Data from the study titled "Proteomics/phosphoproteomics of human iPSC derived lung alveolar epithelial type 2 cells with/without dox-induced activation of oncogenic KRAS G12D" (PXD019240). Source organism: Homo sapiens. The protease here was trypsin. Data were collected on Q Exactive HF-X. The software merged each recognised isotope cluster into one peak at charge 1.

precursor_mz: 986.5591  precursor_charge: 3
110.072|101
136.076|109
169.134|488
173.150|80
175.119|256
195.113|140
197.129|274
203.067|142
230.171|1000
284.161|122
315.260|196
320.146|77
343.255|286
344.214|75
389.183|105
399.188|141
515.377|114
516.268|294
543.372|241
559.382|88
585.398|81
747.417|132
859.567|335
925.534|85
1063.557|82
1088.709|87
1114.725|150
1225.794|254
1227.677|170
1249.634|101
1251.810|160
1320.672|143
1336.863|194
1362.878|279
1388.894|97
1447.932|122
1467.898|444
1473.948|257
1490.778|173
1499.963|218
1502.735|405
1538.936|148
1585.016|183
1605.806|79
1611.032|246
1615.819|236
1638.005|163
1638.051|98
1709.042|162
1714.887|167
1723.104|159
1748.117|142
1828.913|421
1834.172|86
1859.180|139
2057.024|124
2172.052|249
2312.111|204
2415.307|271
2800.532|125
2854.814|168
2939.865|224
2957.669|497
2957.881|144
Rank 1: (tmt)-ISLPGGQK(tmt)IDAVAWNTTPYQLAR, 90%
PTMs: a TMT 6/10/11-plex tag on the N-terminus and a TMT 6/10/11-plex tag on K8 | Chemical formula: C129[13C]8H219N33[15N]2O37 | Monoisotopic mass: 2956.6540 Da | Precursor error: +0.5 ppm | Intensity explained: 38% | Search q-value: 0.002 | From protein: Threonine--tRNA ligase, mitochondrial (TARS2, Q9BW92) | Location: 63-85 | Residues whose order the peaks leave open: S2-L3, P4-I9, N15-T17, P18-A22
Marked peaks: 136.076 (Y immonium) | 175.119 (y1) | 230.171 (whole tag) | 315.260 (a1) | 343.255 (b1) | 389.183 (internal PYQ) | 515.377 (a3) | 543.372 (b3) | 747.417 (y6) | 1063.557 (y9) | 1227.677 (b19-NH3++) | 1249.634 (y10) | 1320.672 (y11) | 1467.898 (b10) | 1490.778 (y13) | 1538.936 (b11) | 1605.806 (y14) | 1638.005 (b12) | 1709.042 (b13) | 2415.307 (y20) | 2957.669 (prec)